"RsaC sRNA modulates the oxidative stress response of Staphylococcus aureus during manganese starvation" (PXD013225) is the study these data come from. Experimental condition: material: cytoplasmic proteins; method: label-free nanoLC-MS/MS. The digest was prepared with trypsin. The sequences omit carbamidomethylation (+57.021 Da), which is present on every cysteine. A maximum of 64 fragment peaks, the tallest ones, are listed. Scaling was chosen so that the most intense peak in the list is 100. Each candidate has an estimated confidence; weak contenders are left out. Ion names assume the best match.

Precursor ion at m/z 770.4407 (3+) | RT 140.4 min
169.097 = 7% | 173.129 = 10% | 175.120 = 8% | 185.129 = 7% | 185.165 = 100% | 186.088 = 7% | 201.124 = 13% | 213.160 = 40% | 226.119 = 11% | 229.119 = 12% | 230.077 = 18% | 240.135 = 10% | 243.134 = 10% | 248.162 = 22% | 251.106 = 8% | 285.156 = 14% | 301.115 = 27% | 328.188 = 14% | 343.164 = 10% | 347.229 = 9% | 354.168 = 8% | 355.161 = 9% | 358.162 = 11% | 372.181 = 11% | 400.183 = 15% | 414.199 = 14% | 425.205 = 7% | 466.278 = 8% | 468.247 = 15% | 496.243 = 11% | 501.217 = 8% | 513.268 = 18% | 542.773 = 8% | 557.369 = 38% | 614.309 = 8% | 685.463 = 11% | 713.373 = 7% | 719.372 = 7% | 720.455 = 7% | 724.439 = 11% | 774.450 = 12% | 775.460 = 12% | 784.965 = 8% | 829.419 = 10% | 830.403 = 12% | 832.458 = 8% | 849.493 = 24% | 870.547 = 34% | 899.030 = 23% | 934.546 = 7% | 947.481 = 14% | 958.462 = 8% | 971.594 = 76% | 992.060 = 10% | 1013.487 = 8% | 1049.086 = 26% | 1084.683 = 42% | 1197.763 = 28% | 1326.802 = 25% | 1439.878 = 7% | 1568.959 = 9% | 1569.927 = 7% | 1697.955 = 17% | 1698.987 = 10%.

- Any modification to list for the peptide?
  The answer is no.

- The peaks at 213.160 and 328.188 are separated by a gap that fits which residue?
  Difference 115.028, in line with aspartate (D) (residue mass 115.027).

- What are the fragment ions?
  173.129 (internal VT-CO) | 185.165 (a2) | 186.088 (internal NA) | 201.124 (internal VT) | 213.160 (b2) | 229.119 (internal LD) | 230.077 (internal DN) | 243.134 (internal EL) | 248.162 (y2) | 285.156 (internal NAV) | 301.115 (internal DNA) | 328.188 (b3) | 343.164 (internal LDN) | 347.229 (y3) | 354.168 (internal EEL-H2O) | 358.162 (internal VEE) | 372.181 (internal EEL) | 400.183 (internal DNAV) | 414.199 (internal LDNA) | 425.205 (b4-NH3) | 496.243 (b5-NH3) | 513.268 (b5) | 557.369 (y5) | 685.463 (y6) | 720.455 (y13^2) | 784.965 (y14^2) | 849.493 (y15^2) | 870.547 (y8) | 899.030 (y16^2) | 934.546 (y17^2) | 971.594 (y9) | 1049.086 (y19^2) | 1084.683 (y10) | 1197.763 (y11) | 1326.802 (y12) | 1439.878 (y13) | 1568.959 (y14) | 1697.955 (y15)

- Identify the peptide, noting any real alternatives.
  {"VLDNAVEELELITGQKPLVTK": "99%"}